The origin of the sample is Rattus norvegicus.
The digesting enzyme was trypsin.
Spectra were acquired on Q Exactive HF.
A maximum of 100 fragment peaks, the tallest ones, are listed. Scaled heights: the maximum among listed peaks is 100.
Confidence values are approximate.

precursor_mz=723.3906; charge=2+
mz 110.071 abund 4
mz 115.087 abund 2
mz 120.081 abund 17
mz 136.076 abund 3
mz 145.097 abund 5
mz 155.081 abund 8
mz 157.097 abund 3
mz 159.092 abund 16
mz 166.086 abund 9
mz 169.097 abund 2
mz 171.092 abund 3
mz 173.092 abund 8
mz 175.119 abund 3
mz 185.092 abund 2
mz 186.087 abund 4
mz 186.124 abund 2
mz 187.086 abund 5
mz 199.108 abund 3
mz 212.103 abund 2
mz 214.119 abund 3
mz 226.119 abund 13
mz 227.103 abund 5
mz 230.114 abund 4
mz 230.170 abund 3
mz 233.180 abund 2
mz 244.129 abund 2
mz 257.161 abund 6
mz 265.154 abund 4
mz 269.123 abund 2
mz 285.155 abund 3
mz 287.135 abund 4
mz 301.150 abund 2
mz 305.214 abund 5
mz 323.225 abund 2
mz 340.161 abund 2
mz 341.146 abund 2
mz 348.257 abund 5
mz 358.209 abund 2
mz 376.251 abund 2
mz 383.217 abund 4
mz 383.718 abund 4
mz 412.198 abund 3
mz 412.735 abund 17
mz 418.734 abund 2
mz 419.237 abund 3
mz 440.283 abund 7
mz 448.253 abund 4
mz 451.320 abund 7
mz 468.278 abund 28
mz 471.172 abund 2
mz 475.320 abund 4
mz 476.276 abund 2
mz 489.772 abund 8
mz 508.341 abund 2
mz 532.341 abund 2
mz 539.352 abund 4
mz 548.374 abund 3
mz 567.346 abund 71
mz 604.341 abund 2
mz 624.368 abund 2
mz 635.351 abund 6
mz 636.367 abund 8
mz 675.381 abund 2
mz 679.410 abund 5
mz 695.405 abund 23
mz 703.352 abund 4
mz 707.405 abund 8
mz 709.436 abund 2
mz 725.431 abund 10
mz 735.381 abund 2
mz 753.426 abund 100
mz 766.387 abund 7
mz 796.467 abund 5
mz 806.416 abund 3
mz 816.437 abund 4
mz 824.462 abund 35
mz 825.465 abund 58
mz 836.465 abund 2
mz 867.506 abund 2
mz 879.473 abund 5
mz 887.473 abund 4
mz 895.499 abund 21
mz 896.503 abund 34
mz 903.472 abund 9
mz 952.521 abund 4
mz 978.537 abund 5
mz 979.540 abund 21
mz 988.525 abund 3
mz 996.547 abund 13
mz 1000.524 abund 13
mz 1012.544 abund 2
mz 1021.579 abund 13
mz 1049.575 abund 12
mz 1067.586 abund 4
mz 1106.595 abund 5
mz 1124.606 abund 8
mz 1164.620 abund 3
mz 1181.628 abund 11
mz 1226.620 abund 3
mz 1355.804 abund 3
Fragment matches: imm F at 120.081, imm Y at 136.076, int(AT-CO) at 145.097, int(AT-H2O) at 155.081, int(GV) at 157.097, imm W at 159.092, y1+ at 166.086, int(AT) at 173.092, int(AGG) at 186.087, int(TAG-H2O) at 212.103, int(GGV) at 214.119, int(AAT-H2O) at 226.119, int(TAG) at 230.114, int(AAT) at 244.129, y2+ at 265.154, int(AGGV) at 285.155, int(TAGG) at 287.135, int(ATAG) at 301.150, tag ion at 305.214, a1+ at 440.283, b1+ at 468.278, a2+ at 539.352, b2+ at 567.346, a3+ at 725.431, b3+ at 753.426, a4+ at 796.467, b4+ at 824.462, a5+ at 867.506, b5+ at 895.499, b6-H2O+ at 978.537, b6+ at 996.547, b7-H2O+ at 1049.575, b7+ at 1067.586, b8-H2O+ at 1106.595, b8+ at 1124.606, b9+ at 1181.628
Top candidate: [+304.2071]-YVWAATAGGVF [99%]
Modified residues: a TMTpro tag on the N-terminus; Theoretical neutral mass: 1444.7675 Da; Precursor mass error: -0.6 ppm; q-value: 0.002; Species: Rattus norvegicus; Observed mass: 1444.767 Da; Cleavage: one end was not made by the enzyme